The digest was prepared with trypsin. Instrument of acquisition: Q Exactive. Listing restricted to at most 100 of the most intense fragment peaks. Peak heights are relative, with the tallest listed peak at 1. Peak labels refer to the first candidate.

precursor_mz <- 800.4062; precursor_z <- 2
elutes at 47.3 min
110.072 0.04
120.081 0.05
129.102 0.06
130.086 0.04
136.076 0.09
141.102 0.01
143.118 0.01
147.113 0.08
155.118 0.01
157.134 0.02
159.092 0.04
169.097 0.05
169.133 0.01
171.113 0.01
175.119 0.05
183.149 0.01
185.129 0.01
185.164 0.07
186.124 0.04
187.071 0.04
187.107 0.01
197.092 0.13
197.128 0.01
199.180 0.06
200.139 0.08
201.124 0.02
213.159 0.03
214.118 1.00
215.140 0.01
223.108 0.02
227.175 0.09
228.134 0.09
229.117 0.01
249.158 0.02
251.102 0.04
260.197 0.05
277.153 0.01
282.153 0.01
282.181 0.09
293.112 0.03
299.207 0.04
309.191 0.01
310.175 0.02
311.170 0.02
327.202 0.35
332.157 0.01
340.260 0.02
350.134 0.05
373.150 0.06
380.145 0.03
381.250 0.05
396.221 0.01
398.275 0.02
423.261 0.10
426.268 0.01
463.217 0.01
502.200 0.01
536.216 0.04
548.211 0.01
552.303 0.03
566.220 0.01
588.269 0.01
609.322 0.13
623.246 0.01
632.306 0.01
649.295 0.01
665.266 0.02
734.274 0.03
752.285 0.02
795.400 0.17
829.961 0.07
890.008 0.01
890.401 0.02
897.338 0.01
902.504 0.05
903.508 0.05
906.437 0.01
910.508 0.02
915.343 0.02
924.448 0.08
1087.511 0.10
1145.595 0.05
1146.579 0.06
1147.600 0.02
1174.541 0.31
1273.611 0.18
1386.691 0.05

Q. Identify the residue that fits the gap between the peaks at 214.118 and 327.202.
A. The two peaks differ by 113.084; this matches leucine or isoleucine (L/I), residue mass 113.084.

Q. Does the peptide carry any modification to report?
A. Nope.

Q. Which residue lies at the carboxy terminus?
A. Lysine, symbol K.

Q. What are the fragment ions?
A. 147.113 y1; 260.197 y2; 423.261 y3; 552.303 y4; 609.322 y5; 795.400 y6; 924.448 y7; 1087.511 y8; 1174.541 y9; 1273.611 y10; 1386.691 y11; 214.118 b2; 327.202 b3; 426.268 b4; 129.102 y1-H2O; 130.086 y1-NH3; 906.437 y7-H2O; 197.092 b2-NH3; 309.191 b3-H2O; 310.175 b3-NH3; 186.124 a2; 299.207 a3; 398.275 a4; 169.097 internal-VS-H2O; 185.164 internal-IV-CO; 187.071 internal-GE; 187.107 internal-VS; 200.139 internal-NI-CO; 213.159 internal-IV; 223.108 internal-SY-CO; 228.134 internal-NI; 249.158 internal-YI-CO; 251.102 internal-SY; 277.153 internal-YI; 293.112 internal-YE; 350.134 internal-GEY; 373.150 internal-EWG; 380.145 internal-SYE; 463.217 internal-GEYI; 536.216 internal-YEWG; 566.220 internal-SYEW; 136.076 Y immonium; 159.092 W immonium

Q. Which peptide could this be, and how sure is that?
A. VNIVSYEWGEYIK
ID confidence: 99%

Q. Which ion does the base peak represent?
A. The peak at m/z 214.118 is assigned to b2, which represents the first 2 residues (VN), charge 1+.